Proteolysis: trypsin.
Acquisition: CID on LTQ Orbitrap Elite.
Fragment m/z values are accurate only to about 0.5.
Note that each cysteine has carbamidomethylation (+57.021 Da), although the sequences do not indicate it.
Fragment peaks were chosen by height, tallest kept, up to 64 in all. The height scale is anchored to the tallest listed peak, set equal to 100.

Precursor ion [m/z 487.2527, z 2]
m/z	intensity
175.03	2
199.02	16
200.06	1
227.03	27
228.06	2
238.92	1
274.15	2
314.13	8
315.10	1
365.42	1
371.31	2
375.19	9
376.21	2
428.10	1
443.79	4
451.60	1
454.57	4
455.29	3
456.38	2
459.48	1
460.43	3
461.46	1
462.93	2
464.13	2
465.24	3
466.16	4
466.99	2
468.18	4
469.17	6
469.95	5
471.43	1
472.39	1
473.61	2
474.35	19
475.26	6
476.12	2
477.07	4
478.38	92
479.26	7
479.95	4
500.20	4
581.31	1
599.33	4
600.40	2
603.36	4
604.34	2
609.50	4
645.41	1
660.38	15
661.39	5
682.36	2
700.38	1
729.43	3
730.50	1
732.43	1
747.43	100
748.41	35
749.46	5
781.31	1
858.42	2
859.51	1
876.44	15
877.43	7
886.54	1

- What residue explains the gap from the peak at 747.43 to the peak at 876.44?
  The gap equals 129.01 and corresponds to glutamate (E), which has a residue mass of 129.04.

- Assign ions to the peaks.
  175.03,y1+
375.19,y3+
474.35,y4+
603.36,y5+
660.38,y6+
747.43,y7+
876.44,y8+
227.03,b2+
314.13,b3+
500.20,b5+
599.33,b6+
729.43,y7-H2O+
858.42,y8-H2O+
199.02,a2+
478.38,precursor-H2O++
376.21,y3+ iso1
475.26,y4+ iso1
600.40,b6+ iso1
604.34,y5+ iso1
661.39,y6+ iso1
730.50,y7-H2O+ iso1
748.41,y7+ iso1
877.43,y8+ iso1

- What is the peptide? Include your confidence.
  PESGEVTVR (0.99)

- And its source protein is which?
  Histone acetyltransferase p300 (EP300, Q09472), residues 1316 to 1324.

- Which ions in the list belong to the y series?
  y1, y3, y4, y5, y6, y7 and y8.

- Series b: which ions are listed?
  b2, b3, b5 and b6.